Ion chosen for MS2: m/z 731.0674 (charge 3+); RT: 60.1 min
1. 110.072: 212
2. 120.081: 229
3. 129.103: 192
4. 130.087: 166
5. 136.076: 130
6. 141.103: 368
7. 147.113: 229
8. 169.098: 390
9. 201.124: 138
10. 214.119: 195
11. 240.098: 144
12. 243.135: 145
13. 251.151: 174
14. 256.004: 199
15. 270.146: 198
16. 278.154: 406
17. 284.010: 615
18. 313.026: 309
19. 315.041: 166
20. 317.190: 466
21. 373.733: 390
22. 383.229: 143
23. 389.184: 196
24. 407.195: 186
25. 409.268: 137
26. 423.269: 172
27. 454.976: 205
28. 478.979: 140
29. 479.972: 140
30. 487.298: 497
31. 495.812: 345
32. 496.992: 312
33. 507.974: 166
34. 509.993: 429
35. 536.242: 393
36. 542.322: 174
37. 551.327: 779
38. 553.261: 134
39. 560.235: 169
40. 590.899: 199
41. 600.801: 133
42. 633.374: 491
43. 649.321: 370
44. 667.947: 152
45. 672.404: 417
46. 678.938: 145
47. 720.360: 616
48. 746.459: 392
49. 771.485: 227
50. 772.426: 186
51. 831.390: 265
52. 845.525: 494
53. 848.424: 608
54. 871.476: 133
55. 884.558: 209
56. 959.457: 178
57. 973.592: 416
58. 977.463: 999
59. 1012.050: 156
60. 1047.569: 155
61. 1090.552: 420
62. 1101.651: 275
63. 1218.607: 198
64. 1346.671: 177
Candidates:
1) PATLLHLVQQLEQALEEMK 99%
Mods: none
Elemental formula: C97H163N25O30S
Monoisotopic mass: 2190.1718 Da
Precursor mass error: +3.9 ppm
Explained intensity: 67%
Bond coverage: 17 of 18
Taxon: Homo sapiens
Measured neutral mass: 2190.180 Da
Labelled peaks: immonium H 110.07, y1-H2O 129.10, y1-NH3 130.09, a2 141.10, y1 147.11, b2 169.10, int(LE) 243.14, int(LH) 251.15, b3 270.15, y2 278.15, b6(2+) 317.19, b7(2+) 373.73, b4 383.23, y3-H2O 389.18, y3 407.20, b8(2+) 423.27, b9(2+) 487.30, y4 536.24, b10-H2O(2+) 542.32, b10(2+) 551.33, y10-H2O(2+) 600.80, b6 633.37, y5 649.32, y6 720.36, b7 746.46, y7-NH3 831.39, b8 845.53, y7 848.42, y8-H2O 959.46, b9 973.59, y8 977.46, y17(2+) 1012.05, y18(2+) 1047.57, y9 1090.55, b10 1101.65, y10 1218.61, y11 1346.67

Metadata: The specimen is from Homo sapiens. Fragmentation was done with HCD.